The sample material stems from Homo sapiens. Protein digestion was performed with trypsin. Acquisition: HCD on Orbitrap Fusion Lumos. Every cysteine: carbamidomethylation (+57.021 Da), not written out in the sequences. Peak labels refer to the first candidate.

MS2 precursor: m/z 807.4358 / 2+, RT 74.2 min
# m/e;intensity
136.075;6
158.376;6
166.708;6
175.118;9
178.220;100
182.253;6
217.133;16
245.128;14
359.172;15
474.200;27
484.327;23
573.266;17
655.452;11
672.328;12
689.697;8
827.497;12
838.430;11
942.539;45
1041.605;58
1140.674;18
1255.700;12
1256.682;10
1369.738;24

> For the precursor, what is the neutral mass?
Subtract 1.00728 from the m/z and multiply the result by 2: 1612.857 Da.

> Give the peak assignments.
  175.118 y1
  217.133 a2
  245.128 b2
  359.172 b3
  474.200 b4
  484.327 y4
  573.266 b5
  672.328 b6
  827.497 y6
  942.539 y7
  1041.605 y8
  1140.674 y9
  1255.700 y10
  1369.738 y11

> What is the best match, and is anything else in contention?
PFNDVVDK[+114.0429]TPVIR
How sure: very high

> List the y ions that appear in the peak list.
y1, y4, y6, y7, y8, y9, y10 and y11.

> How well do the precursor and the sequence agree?
The m/z should be 807.4359 in theory, so the error is -0.2 ppm.

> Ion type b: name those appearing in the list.
b2, b3, b4, b5 and b6.

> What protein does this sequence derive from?
E3 ubiquitin-protein ligase RNF213 (RNF213, Q63HN8), residues 4119 to 4131.